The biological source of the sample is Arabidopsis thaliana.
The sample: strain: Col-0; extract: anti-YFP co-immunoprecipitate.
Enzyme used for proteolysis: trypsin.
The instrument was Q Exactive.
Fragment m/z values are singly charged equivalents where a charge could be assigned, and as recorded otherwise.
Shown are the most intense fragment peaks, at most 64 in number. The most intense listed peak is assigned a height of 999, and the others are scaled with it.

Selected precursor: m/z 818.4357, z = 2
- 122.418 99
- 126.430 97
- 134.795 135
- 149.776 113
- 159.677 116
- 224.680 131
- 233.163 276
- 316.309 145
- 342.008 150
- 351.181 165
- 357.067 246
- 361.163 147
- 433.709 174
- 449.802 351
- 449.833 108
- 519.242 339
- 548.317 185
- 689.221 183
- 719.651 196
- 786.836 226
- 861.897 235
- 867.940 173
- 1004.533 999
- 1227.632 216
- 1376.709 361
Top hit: IFEELLEVDYLPR, 90%
Chemical formula: C77H118N16O23 | Monoisotopic mass: 1634.8556 Da | Precursor error: +0.8 ppm | Explained intensity: 32% | Bond coverage: 3 of 12
Marked peaks:
ion	m/z
y4	548.32
y8	1004.53
b4	519.24
a2	233.16